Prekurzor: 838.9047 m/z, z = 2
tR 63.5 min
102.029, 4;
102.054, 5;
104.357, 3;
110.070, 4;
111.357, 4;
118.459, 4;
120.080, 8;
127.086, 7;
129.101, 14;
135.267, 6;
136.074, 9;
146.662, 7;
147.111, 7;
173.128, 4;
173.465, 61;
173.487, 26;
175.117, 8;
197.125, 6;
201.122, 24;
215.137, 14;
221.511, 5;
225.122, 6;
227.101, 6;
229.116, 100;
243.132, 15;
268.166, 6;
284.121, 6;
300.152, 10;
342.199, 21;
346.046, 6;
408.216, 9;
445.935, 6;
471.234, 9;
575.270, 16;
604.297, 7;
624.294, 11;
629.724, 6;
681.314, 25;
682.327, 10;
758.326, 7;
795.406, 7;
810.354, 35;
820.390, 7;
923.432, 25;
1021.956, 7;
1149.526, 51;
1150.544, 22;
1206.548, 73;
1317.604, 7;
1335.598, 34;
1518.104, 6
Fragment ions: y1+ (147.11) | y4+ (408.22) | y6+ (624.29) | y7+ (681.31) | y8+ (810.35) | y9+ (923.43) | y11+ (1149.53) | y11++ (575.27) | y12+ (1206.55) | y13+ (1335.60) | b2+ (229.12) | b3+ (342.20) | b4+ (471.23) | y1-H2O+ (129.10) | a2+ (201.12) | internal EI-CO (215.14) | internal EI-H2O (225.12) | internal PE (227.10) | internal EI (243.13) | internal EGP (284.12) | internal IEG (300.15) | imm E (102.05) | imm F (120.08)
Leading candidate: VEIEGPEIEGSEGGFK
ID confidence: 0.99
Error: +0.4 ppm
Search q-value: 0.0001
Protein match: Neuroblast differentiation-associated AHNAK isoform X1 (ROHU_014471, A0A498NSX2)
Protein positions: 1255-1270
Protein's organism: Labeo rohita

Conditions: The biological material was derived from Labeo rohita. Sample conditions: material: intestine tissue; treatment: vehicle (PBS injection); time: 48 hours post infection. Protease: trypsin. Fragmentation: HCD; instrument: Orbitrap Fusion.